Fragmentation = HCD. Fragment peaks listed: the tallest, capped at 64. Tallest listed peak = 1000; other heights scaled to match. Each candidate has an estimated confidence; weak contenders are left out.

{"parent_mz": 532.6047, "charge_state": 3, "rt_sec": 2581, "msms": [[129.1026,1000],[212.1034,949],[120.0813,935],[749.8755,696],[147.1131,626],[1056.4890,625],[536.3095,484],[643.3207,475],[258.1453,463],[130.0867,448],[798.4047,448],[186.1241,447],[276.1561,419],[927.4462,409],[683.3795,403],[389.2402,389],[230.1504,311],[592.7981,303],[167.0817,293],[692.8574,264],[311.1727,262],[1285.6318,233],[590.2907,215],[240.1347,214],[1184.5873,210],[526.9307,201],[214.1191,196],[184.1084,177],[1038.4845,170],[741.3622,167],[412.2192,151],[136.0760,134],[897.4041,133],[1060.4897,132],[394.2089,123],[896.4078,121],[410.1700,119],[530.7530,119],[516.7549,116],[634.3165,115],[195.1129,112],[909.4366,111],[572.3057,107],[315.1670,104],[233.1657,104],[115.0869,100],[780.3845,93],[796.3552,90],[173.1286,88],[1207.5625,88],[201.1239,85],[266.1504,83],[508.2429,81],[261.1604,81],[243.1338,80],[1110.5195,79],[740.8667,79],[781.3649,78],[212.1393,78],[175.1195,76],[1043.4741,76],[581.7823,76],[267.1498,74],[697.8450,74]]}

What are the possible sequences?
PNVTKEEDFFLEK 0.99

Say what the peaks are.
mz,ion
129.1026,y1-H2O
212.1034,b2
120.0813,imm. F
749.8755,y12++
147.1131,y1
1056.4890,y8
536.3095,y4
643.3207,y10++
258.1453,y2-H2O
130.0867,y1-NH3
798.4047,b7
186.1241,NV-CO internal
276.1561,y2
927.4462,y7
683.3795,y5
389.2402,y3
230.1504,TK internal
592.7981,y9++
692.8574,y11++
311.1727,b3
1285.6318,y10
1184.5873,y9
526.9307,precursor-NH3+++
214.1191,NV internal
184.1084,a2
1038.4845,y8-H2O
741.3622,y12-NH3++
412.2192,b4
897.4041,b8-NH3 isotope
1060.4897,b9
394.2089,b4-H2O
896.4078,b8-NH3
410.1700,DFF internal
530.7530,b9++
634.3165,y10-H2O++
909.4366,y7-H2O
315.1670,NVT internal
233.1657,FL-CO internal
780.3845,b7-H2O
173.1286,VT-CO internal
1207.5625,b10
201.1239,VT internal
261.1604,FL internal
243.1338,LE internal
740.8667,y12-H2O++
212.1393,TK-H2O internal
1043.4741,b9-NH3

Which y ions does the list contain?
y1, y2, y3, y4, y5, y7, y8, y9, y10, y11 and y12.

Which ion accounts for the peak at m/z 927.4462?
The m/z 927.4462 peak is y7, meaning the last 7 residues (EDFFLEK), charge 1+.

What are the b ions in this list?
b2, b3, b4, b7, b9 and b10.